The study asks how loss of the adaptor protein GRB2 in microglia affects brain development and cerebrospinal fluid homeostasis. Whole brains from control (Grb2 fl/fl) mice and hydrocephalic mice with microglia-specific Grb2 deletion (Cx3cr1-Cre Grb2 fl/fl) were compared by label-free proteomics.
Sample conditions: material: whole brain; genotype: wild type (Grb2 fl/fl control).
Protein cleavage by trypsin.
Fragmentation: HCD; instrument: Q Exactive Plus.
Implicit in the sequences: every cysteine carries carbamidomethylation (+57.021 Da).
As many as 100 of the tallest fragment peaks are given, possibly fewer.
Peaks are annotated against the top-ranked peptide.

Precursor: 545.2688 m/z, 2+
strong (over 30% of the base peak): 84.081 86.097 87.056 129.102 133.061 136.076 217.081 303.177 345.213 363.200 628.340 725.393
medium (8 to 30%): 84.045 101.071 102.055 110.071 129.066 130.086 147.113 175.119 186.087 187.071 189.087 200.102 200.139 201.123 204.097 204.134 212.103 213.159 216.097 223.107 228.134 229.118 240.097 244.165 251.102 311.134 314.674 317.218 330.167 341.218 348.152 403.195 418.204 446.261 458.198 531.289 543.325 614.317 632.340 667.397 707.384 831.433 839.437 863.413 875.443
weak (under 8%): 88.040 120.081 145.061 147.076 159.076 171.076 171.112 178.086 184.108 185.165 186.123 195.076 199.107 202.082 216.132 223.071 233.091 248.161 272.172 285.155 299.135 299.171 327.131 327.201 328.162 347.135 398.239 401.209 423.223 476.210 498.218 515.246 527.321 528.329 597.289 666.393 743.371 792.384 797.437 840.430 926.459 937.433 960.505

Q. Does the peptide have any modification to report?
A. No, there is none to report.

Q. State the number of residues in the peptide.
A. Length: 11 residues.

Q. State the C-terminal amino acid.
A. That is asparagine (N).

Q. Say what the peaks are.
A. y1 +N at 133.06, y2 +A at 204.10, y4 +SG at 348.15, y5 +Q at 476.21, b2 +SE at 217.08, b3 +I at 330.17, b4 +A at 401.21, b5 +N at 515.25, b6 +V at 614.32, y2-18 at 186.09, y2-17 at 187.07, y5-18 at 458.20, b5-17 at 498.22, b6-17 at 597.29, a2 at 189.09, imm. E-18 at 84.05, imm. L/I at 86.10, imm. N at 87.06, imm. Q at 101.07, imm. E at 102.06

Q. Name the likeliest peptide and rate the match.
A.
1. SEIANVQSGAN | very likely

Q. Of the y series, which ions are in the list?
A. y1, y2, y4 and y5.

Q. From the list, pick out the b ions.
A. b2, b3, b4, b5 and b6.

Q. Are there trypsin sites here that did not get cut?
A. Missed sites: 0.